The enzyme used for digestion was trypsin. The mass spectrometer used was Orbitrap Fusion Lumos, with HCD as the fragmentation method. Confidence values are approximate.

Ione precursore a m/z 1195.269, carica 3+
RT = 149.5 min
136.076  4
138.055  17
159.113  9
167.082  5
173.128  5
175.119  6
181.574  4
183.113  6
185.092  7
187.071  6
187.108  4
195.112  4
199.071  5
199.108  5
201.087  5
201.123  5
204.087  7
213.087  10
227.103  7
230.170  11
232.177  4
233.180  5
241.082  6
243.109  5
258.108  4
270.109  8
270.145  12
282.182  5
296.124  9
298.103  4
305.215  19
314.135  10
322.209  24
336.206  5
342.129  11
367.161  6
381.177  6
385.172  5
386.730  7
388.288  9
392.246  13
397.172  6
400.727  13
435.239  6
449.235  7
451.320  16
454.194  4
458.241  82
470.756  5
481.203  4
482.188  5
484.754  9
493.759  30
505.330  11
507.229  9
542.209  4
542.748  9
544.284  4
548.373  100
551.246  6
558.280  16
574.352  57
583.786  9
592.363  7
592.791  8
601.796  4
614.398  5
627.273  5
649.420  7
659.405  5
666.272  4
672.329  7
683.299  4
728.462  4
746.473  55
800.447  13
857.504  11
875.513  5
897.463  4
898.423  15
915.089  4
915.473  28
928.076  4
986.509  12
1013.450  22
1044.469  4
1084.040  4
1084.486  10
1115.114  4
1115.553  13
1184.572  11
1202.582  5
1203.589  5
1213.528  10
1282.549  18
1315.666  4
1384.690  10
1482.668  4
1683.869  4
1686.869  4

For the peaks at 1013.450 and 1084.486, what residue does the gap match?
Observed 71.036, residue mass 71.037, matched to alanine (A).

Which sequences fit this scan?
#1 [+304.2071]-SLS[+79.9663]PEDAESLSVLSVPSPDTANQEPTPK[+304.2071] (confident)

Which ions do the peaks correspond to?
internal SV-CO at 159.113 | internal PS-H2O at 167.082 | internal SL-CO at 173.128 | internal SL-H2O at 183.113 | internal PS at 185.092 | internal DA at 187.071 | internal SV at 187.108 | internal PT at 199.108 | internal AE at 201.087 | internal SL at 201.123 | internal PD at 213.087 | internal PE at 227.103 | internal NQ at 243.109 | internal QE at 258.108 | internal PDT-H2O at 296.124 | intact tag at 305.215 | internal PDT at 314.135 | internal PED at 342.129 | internal PDTA at 385.172 | b1 at 392.246 | internal PSPD at 397.172 | y1 at 451.320 | b2 at 505.330 | internal PEDAE at 542.209 | y2 at 548.373 | b3-H3PO4 at 574.352 | internal PDTANQ at 627.273 | y3 at 649.420 | b3 at 672.329 | y4-H2O at 728.462 | y4 at 746.473 | b5-H3PO4 at 800.447 | y5-H2O at 857.504 | y5 at 875.513 | b5 at 898.423 | b6-H3PO4 at 915.473 | b7-H3PO4 at 986.509 | b6 at 1013.450 | b7 at 1084.486 | b8-H3PO4 at 1115.553 | b9-H3PO4 at 1202.582 | b9-H3PO4 iso1 at 1203.589 | b8 at 1213.528 | b9-H2O at 1282.549 | b10-H3PO4 at 1315.666 | b11-H2O at 1482.668

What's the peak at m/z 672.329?
m/z 672.329 is assigned as b3, that is, the first 3 residues (SLS), charge 1+.

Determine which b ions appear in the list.
b1, b2, b3, b5, b6, b7 and b8.

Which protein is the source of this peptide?
Microtubule-associated protein 1A (MAP1A, P78559), residues 1144 to 1171.

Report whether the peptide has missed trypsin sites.
Missed sites: 0.